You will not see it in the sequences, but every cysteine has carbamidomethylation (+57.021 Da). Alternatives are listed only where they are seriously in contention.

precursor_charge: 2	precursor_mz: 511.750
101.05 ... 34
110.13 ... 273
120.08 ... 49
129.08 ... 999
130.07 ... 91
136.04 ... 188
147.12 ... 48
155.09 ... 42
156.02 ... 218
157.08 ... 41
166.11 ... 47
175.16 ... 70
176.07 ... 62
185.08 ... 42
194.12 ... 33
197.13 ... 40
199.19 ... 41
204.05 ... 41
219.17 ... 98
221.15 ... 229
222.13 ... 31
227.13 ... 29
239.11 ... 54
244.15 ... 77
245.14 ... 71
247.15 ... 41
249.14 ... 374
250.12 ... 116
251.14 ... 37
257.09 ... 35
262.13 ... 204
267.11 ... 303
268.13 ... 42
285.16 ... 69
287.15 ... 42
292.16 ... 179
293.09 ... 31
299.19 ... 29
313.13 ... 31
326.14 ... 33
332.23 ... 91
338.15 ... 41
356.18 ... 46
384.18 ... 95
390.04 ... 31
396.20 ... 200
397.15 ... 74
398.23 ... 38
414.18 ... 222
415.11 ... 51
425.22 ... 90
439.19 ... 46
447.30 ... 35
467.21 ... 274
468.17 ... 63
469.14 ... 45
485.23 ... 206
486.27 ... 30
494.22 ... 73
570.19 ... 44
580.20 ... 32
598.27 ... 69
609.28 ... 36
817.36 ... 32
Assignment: EHFAIYKD (confidence 99%)
Modified residues: none
Chemical formula: C48H67N11O14
Calculated mass: 1021.4869 Da
Bonds covered: 5 of 7
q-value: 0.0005
From protein: Ribosomal protein uL3 glutamine methyltransferase (prmB, P39199)
Protein's organism: Escherichia coli
Precursor neutral mass: 1021.485 Da
Matched peaks: 249.14 (b2-H2O) | 267.11 (b2) | 467.21 (b4-H2O) | 110.13 (imm(H)) | 414.18 (b3) | 485.23 (b4) | 262.13 (y2) | 396.20 (b3-H2O) | 136.04 (imm(Y)) | 425.22 (y3) | 244.15 (y2-H2O) | 598.27 (b5) | 468.17 (b4-H2O 13C) | 239.11 (a2) | 415.11 (b3 13C) | 120.08 (imm(F)) | 609.28 (y5) | 580.20 (b5-H2O) | 486.27 (b4 13C)

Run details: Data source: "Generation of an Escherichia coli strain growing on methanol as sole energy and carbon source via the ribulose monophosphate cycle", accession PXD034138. The sample comes from Escherichia coli. Recorded for this sample: material: cells. Digestion of the proteins employed trypsin. The instrument in this experiment was Orbitrap Fusion Lumos. Fragments were measured at unit resolution, so match them within 0.5 m/z.